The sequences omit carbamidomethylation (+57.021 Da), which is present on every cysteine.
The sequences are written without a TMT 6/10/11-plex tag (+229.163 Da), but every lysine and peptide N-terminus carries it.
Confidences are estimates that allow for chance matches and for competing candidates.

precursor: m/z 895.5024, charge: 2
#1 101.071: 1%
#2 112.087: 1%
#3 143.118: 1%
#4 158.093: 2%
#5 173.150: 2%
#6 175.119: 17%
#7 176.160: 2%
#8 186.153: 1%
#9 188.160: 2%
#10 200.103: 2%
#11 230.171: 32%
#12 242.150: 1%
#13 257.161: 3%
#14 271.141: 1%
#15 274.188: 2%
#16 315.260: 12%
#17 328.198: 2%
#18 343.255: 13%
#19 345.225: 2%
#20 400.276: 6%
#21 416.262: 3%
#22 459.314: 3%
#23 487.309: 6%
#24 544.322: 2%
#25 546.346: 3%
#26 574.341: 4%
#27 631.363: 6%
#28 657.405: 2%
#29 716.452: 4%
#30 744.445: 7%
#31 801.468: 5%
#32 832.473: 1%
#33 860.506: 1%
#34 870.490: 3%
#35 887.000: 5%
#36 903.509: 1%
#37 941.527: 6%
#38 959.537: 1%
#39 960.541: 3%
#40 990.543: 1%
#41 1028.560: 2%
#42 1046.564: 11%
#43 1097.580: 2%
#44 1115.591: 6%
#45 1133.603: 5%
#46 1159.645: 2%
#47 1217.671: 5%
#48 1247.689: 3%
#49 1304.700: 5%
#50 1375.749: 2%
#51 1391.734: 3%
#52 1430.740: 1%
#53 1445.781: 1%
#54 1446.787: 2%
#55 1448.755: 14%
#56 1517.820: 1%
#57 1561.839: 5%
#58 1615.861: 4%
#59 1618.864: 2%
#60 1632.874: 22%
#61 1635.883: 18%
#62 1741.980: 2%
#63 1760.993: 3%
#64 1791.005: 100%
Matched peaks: 175.119 = y1, 274.188 = y2, 345.225 = y3, 416.262 = y4, 544.322 = y5, 657.405 = y6, 1159.645 = y12, 343.255 = b1, 400.276 = b2, 487.309 = b3, 574.341 = b4, 631.363 = b5, 744.445 = b6, 801.468 = b7, 959.537 = b9, 1046.564 = b10, 1133.603 = b11, 1445.781 = b14, 158.093 = y1-NH3, 257.161 = y2-NH3, 328.198 = y3-NH3, 870.490 = b8-H2O, 941.527 = b9-H2O, 1028.560 = b10-H2O, 1115.591 = b11-H2O, 315.260 = a1, 459.314 = a3, 546.346 = a4, 716.452 = a6, 242.150 = internal AAV, 271.141 = internal QAA, 101.071 = Q immonium, 112.087 = R-NH3 immonium, 230.171 = whole tag, 1446.787 = b14 isotope
Matches:
- LGSSGLGSASSIQAAVR 0.99
Modifications: only the fixed ones
Molecular formula: C72[13C]4H133N22[15N]O26
Theoretical neutral mass: 1788.9897 Da
Error: +0.3 ppm
From protein: E3 ubiquitin-protein ligase HUWE1 (HUWE1, Q7Z6Z7)
Organism: Homo sapiens
Neutral mass: 1788.990 Da
Residues whose order the peaks leave open: S8-A9

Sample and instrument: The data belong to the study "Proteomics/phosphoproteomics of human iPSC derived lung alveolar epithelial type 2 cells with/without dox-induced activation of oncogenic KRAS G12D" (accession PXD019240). Origin (species): Homo sapiens. Conditions of this sample: strain: iPSC line with NKX2-1 GFP and SFTPC tdTomato reporters; material: iPSC-derived alveolar epithelial type 2 cells; genotype: doxycycline-inducible KRAS G12D in AAVS1; extract: whole proteome; tmt mix: doxycycline vs vehicle. Digestion protease: trypsin. Source instrument: Q Exactive HF-X. Where isotope peaks gave a fragment's charge, it was converted to its singly charged m/z.